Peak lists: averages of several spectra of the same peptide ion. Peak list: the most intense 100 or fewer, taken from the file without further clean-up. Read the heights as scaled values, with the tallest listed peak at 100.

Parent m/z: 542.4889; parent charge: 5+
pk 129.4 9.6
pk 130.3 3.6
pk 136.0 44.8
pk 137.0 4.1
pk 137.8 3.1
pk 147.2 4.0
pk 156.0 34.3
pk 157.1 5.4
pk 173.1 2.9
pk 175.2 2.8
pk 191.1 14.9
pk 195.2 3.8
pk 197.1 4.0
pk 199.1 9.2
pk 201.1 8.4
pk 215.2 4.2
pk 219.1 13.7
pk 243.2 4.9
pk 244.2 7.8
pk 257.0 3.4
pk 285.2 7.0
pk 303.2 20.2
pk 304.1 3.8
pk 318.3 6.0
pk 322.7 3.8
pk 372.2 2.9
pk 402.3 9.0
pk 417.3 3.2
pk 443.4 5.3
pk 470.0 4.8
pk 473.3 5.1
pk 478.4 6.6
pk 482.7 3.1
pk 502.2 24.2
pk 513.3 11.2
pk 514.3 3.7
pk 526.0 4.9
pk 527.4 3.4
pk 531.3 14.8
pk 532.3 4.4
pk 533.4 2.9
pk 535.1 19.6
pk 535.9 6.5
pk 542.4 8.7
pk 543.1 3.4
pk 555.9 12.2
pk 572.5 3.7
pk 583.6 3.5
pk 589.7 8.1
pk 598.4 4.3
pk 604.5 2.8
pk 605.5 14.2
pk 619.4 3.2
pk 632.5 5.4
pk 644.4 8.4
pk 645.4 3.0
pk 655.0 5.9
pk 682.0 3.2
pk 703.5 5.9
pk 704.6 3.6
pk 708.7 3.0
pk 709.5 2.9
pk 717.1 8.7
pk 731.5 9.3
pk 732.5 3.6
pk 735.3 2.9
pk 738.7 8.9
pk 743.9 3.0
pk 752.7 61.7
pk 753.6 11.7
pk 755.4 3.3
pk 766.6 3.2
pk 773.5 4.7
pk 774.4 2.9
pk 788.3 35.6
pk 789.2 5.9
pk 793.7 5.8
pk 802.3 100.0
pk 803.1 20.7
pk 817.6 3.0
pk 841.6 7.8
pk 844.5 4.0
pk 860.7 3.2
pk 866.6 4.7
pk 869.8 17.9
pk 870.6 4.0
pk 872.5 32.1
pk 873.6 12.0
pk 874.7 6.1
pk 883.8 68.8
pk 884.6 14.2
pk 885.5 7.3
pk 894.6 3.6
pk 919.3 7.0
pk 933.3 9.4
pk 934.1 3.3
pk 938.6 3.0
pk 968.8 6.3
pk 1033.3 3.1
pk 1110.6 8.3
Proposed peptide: RGELTLSDHRPVAAVYVAEIEVFH (prob. 0.99)
Mods: none
Calculated monoisotopic mass: 2707.4082 Da
Explained intensity: 52%
Peak annotations:
b15++: 802.3
b16++: 883.8
b14++: 752.7
immonium Y: 136.0
y1: 156.0
b8: 872.5
b14+++: 502.2
y2: 303.2
b15+++: 535.1
y4: 531.3
b8 isotope: 873.6
y4-H2O: 513.3
b17++: 933.3
y3: 402.3
b13++: 717.1
y5: 644.4
b16+++: 589.7
y6: 773.5
y4 isotope: 532.3
y7: 844.5
y4-H2O isotope: 514.3
y6-H2O: 755.4
y5 isotope: 645.4
y6 isotope: 774.4

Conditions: Sample species: Zea mays. Method used for fragmentation: HCD. Fragments were measured at unit resolution, so match them within 0.5 m/z.